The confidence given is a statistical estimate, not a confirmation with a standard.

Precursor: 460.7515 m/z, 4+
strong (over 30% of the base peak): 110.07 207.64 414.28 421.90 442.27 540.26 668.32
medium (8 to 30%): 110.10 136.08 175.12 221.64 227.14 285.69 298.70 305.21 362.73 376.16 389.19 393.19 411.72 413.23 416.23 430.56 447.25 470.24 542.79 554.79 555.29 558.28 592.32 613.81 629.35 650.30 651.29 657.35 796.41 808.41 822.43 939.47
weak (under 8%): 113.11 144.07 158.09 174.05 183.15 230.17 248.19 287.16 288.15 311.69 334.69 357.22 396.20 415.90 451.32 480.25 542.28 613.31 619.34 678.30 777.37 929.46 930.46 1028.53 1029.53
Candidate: RSWQVVSEK[TMTpro]C[Carbamidomethyl]TR (confidence 75%)
Assignments:
y1-NH3	158.09
y1	175.12
cleaved tag	305.21
y6++	542.79
b4	558.28
y7++	592.32
a5	629.35
b5	657.35

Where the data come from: The study covers Acyrthosiphon pisum and Mus musculus. Recorded for this sample: material: tissue membrane protein fraction (pooled TMT mix of six tissues); tmt channels: kidney, heart, brain, liver, brown adipose tissue, white adipose tissue (2 replicates each), tissue mixture; extract: SDC-ACE enriched de-palmitoylated peptides; method: TMTpro labelling, high pH RP fractionation, Orbitrap Exploris 480, HCD; fraction: high pH fraction 05. Peptides were produced with trypsin as the protease. The fragments were produced by HCD.